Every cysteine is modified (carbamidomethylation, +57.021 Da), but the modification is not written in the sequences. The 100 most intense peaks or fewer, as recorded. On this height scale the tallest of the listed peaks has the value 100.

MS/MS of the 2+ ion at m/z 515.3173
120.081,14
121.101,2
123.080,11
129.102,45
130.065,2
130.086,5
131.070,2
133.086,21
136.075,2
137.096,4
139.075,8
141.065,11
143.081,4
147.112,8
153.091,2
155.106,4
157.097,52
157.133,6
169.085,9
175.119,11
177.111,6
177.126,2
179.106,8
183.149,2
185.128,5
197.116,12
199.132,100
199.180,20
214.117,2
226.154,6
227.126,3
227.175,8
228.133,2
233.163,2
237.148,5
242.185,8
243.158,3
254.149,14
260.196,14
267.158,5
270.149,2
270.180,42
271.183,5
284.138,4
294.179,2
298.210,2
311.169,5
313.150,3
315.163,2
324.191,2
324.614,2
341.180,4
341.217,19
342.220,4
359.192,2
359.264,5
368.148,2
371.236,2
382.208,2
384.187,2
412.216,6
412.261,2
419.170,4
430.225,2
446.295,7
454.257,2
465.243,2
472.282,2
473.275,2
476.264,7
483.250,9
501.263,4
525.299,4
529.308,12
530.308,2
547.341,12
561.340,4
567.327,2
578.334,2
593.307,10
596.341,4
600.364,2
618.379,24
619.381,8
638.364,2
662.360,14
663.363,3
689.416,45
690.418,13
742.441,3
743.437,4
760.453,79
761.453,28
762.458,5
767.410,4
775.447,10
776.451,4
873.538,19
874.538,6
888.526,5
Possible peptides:
1. [+43.0058]-LIAAATSVLK	0.99
Modifications: carbamylation on the N-terminus | Chemical formula: C46H84N12O14 | Theoretical neutral mass: 1028.6230 Da | Explained intensity: 51% | Bond coverage: 9 of 9 | Taxon: Homo sapiens | Precursor neutral mass: 1028.620 Da
Interpreted peaks: a1 129.102; y1-NH3 130.086; internal AA 143.081; y1 147.112; b1 157.097; internal IA-CO 157.133; internal IA 185.128; internal AAA 214.117; a2 242.185; y2 260.196; b2 270.180; b2 isotope 271.183; internal AAAT 315.163; b3 341.217; b3 isotope 342.220; internal ATSV 359.192; y3 359.264; y4 446.295; y5 547.341; y6-H2O 600.364; y6 618.379; y6 isotope 619.381; y7 689.416; y7 isotope 690.418; y8-H2O 742.441; y8 760.453; y8 isotope 761.453; y8 2nd isotope 762.458; y9 873.538; y9 isotope 874.538

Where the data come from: Derived from Homo sapiens. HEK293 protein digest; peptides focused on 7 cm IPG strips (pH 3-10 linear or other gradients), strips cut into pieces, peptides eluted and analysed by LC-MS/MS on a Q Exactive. Experimental condition: run type: fraction series; strain: HEK293; material: cells; dose: 1 mg peptide; fraction: 04. The digest was prepared with trypsin. Tandem mass spectra were obtained by HCD.